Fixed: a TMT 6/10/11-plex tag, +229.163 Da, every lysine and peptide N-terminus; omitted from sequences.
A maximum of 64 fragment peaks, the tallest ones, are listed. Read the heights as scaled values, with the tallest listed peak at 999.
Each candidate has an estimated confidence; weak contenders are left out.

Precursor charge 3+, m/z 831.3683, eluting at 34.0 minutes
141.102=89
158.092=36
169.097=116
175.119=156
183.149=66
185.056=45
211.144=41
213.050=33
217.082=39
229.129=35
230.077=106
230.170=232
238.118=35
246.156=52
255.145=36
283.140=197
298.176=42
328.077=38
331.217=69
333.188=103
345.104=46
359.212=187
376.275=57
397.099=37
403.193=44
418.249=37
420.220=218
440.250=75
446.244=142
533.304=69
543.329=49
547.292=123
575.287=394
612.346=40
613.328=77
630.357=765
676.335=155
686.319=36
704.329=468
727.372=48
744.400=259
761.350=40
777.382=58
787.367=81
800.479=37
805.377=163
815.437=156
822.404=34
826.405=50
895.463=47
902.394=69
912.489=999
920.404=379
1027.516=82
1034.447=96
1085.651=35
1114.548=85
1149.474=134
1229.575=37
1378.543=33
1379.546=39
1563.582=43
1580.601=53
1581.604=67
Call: ESEETDNDNDSDPANPLSSAR
Posterior probability: 0.99
Mods: only the fixed ones | Chemical formula: C95[13C]4H155N28[15N]O46 | Calculated mass: 2491.0786 Da | Intensity explained: 92% | Bond coverage: 20 of 20 | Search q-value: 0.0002 | Source protein: glycogenin glucosyltransferase (Gyg, A0A0B4LFW5) | Residues: 561-581 | Precursor neutral mass: 2491.083 Da | Order not shown by the fragments: none
What each peak is: 141.102 internal-PA-28, 158.092 y1-17, 169.097 internal-PA, 175.119 y1, 183.149 internal-PL-28, 211.144 internal-PL, 217.082 internal-SE, 229.129 y2-17, 230.077 internal-DN, 230.170 tag ion, 246.156 y2, 283.140 internal-PAN, 298.176 internal-PLS, 331.217 a1, 333.188 y3, 345.104 internal-DND, 359.212 b1, 403.193 y4-17, 418.249 a2, 420.220 y4, 446.244 b2, 533.304 y5, 547.292 a3, 575.287 b3, 612.346 y6-18, 613.328 y6-17, 630.357 y6, 676.335 a4, 686.319 b4-18, 704.329 b4, 727.372 y7-17, 744.400 y7, 777.382 a5, 787.367 b5-18, 805.377 b5, 815.437 y8, 895.463 y9-17, 902.394 b6-18, 912.489 y9, 920.404 b6, 1027.516 y10, 1034.447 b7, 1114.548 y11, 1149.474 b8, 1229.575 y12, 1378.543 b10, 1379.546 b10 isotope, 1563.582 b12-17, 1580.601 b12, 1581.604 b12 isotope

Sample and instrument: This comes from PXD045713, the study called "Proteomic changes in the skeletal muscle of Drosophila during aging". Origin (species): Drosophila melanogaster. Sample conditions: run type: fraction series; strain: w1118; material: thorax (skeletal muscle), male; mixed conditions: age 1 week and 8 weeks; fraction: 11. Digestion protease: trypsin. Setup: Orbitrap Fusion, HCD.